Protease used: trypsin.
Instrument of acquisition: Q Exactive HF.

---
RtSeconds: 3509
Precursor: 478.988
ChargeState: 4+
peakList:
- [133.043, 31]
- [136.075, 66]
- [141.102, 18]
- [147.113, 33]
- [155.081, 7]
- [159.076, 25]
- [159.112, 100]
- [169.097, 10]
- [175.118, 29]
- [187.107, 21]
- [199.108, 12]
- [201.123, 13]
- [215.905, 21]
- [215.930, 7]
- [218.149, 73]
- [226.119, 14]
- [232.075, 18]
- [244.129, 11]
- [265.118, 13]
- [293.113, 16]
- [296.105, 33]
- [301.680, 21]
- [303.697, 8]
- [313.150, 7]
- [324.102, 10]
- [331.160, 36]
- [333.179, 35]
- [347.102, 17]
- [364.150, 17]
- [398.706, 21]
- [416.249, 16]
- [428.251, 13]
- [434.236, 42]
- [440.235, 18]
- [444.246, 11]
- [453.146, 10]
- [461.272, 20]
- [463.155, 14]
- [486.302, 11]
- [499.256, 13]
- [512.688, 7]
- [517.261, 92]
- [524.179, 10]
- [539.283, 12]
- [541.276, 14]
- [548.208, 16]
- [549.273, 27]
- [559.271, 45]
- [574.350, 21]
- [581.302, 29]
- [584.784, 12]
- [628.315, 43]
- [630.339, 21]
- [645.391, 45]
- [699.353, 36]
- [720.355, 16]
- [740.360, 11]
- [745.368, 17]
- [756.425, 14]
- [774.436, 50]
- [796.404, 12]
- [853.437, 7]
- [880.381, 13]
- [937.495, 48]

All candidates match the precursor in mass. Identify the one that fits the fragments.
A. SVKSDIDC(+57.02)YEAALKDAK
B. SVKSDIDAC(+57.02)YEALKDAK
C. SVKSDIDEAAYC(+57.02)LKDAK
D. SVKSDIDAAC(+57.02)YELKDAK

SVKSDIDAC(+57.02)YEALKDAK, candidate B.

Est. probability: 0.99
Marked peaks:
133.043,Imm-C(cam)
136.075,Imm-Y
147.113,y1
159.112,a2
169.097,b2-H2O
187.107,b2
201.123,y2-NH3
218.149,y2
232.075,AC(+57.02) internal
244.129,KD internal
265.118,YE-CO internal
293.113,YE internal
296.105,C(+57.02)Y-CO internal
313.150,KSD-H2O internal
324.102,C(+57.02)Y internal
331.160,KSD internal
333.179,y3
347.102,DAC(+57.02) internal
364.150,YEA internal
428.251,ALKD internal
444.246,y4-NH3
453.146,C(+57.02)YE internal
461.272,y4
499.256,b5-H2O
517.261,b5
524.179,AC(+57.02)YE internal
549.273,y9 2+
574.350,y5
584.784,y10 2+
630.339,b6
645.391,y6
745.368,b7
756.425,y7-H2O
774.436,y7
937.495,y8